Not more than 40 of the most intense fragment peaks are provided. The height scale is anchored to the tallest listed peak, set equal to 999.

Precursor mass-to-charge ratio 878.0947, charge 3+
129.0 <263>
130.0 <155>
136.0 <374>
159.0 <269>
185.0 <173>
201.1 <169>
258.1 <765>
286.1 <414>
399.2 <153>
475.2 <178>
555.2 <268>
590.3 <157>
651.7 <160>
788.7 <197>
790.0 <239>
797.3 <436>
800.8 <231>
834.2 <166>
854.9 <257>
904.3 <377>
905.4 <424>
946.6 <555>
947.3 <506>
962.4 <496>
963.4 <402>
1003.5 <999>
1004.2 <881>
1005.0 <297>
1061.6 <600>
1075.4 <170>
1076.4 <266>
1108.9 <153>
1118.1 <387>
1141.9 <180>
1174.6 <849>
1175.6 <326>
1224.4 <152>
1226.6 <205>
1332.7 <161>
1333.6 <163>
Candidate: VGEMRSDEVPSLGAELGDSIDGASLK 90%
Modifications: none; Calculated monoisotopic mass: 2631.2698 Da; Precursor mass error: -2.8 ppm; Intensity explained: 37%; Cleavages seen: 10 of 25; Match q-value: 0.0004; Precursor neutral mass: 2631.262 Da; Order not fixed by the main ion series: V1-E3, R5-E8, P10-L12, G13-E15, D18-I20, G22-K26
Peak labels:
129.0  a2 or y1-H2O
258.1  a3
286.1  b3
475.2  y5
555.2  b5-H2O
590.3  y6
904.3  b8
905.4  y9
962.4  y10
1003.5  b9
1075.4  y11
1108.9  y22^2
1332.7  y14
1333.6  y14 isotope

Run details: The origin of the sample is Xenopus laevis. Sample conditions: material: egg extract; extract: biotinylated H3.3 N-terminal tail peptide pull-down, streptavidin beads. Digestion: trypsin. Data were collected with HCD fragmentation on Orbitrap Fusion. Fragment m/z values are accurate only to about 0.5.